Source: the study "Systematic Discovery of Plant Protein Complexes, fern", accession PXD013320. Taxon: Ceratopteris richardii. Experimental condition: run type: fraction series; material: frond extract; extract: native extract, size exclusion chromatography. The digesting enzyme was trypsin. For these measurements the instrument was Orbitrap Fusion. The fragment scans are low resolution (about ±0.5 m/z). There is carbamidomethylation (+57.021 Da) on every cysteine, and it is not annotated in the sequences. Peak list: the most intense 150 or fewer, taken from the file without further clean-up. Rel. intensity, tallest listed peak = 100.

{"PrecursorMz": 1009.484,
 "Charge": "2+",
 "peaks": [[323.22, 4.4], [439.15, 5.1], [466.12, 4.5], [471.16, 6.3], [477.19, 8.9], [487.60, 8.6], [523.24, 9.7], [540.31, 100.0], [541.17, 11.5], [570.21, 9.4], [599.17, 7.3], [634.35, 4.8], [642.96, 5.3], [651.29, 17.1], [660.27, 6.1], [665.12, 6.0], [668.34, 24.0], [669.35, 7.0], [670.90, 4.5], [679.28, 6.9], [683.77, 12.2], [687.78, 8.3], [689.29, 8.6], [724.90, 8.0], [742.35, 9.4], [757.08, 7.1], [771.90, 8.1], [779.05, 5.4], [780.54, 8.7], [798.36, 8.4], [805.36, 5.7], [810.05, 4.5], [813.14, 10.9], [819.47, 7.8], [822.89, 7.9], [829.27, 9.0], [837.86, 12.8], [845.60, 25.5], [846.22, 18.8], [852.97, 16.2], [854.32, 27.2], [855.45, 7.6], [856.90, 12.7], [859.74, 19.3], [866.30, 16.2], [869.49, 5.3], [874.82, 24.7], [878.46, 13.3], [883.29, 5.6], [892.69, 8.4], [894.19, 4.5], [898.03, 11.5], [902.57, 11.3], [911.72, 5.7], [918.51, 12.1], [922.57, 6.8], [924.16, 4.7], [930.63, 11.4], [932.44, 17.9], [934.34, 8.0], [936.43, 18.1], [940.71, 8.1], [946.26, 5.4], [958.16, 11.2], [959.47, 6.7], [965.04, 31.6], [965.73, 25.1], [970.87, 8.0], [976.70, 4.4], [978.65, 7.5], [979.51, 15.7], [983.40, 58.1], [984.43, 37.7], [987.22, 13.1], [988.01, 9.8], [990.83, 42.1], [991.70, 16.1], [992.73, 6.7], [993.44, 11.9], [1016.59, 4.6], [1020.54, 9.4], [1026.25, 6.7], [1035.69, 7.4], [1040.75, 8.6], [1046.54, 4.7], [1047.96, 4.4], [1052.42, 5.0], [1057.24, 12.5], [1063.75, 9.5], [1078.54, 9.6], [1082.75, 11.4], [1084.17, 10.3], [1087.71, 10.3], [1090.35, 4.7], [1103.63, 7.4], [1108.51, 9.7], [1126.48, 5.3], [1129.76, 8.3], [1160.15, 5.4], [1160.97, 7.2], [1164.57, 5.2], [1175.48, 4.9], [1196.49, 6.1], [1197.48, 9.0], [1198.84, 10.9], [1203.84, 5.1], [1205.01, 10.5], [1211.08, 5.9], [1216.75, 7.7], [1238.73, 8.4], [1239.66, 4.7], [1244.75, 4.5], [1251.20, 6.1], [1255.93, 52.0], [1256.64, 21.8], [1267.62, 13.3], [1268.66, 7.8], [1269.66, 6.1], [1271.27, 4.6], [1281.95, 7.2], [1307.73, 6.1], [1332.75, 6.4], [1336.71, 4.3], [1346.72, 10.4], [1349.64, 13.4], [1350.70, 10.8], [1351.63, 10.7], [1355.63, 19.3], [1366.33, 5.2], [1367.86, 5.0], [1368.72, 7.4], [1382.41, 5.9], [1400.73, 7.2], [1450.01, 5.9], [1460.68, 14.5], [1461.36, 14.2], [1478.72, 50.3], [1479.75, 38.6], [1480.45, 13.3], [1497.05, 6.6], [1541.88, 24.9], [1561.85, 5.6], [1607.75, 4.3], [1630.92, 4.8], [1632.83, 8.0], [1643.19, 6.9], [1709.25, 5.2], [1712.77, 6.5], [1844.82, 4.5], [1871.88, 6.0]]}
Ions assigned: 540.31 -> y5, 668.34 -> y6, 854.32 -> y7, 983.40 -> y8, 1355.63 -> y12, 878.46 -> y16(2+), 477.19 -> b4, 936.43 -> b9, 1164.57 -> b11, 1478.72 -> b13, 1632.83 -> b15, 523.24 -> y5-NH3, 651.29 -> y6-NH3, 918.51 -> b9-H2O, 1460.68 -> b13-H2O, 1712.77 -> b16-NH3, 541.17 -> y5+i, 669.35 -> y6+i, 855.45 -> y7+i, 984.43 -> y8+i, 1479.75 -> b13+i
Call: YVLTGESGEVEWQPGPNR
Est. probability: 99%
Matched intensity: 29%
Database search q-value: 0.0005
From protein: CBM20 domain-containing protein (KP509_33G059200, A0A8T2QRB7)
Species: Ceratopteris richardii
Residues whose order the peaks leave open: Y1-V2, L3-T4, G5-E6, S7-E9, P14-G15, P16-R18